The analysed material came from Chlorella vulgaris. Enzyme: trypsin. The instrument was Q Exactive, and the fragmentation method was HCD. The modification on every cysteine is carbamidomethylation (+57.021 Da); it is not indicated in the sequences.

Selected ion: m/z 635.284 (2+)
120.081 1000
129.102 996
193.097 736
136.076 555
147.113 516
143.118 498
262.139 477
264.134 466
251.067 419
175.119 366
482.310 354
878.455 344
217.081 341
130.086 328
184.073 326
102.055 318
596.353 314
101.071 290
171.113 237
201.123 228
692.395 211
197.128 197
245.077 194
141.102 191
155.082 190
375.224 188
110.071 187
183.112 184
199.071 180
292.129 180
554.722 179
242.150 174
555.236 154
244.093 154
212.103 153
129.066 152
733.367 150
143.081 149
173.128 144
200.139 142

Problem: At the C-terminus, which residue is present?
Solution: Residue: lysine (K).

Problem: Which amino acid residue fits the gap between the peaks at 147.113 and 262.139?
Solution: The gap equals 115.026 and corresponds to aspartate (D), which has a residue mass of 115.027.

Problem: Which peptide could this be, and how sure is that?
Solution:
1) DEM[Oxidation]GEGFLIDK | 0.99

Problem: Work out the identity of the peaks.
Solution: 102.06 imm E; 120.08 imm F; 129.10 y1-H2O; 130.09 y1-NH3; 147.11 y1; 217.08 a2; 244.09 internal-GEG; 245.08 b2; 262.14 y2; 375.22 y3; 692.40 y6; 878.46 y8

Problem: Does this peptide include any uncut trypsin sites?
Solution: No missed sites.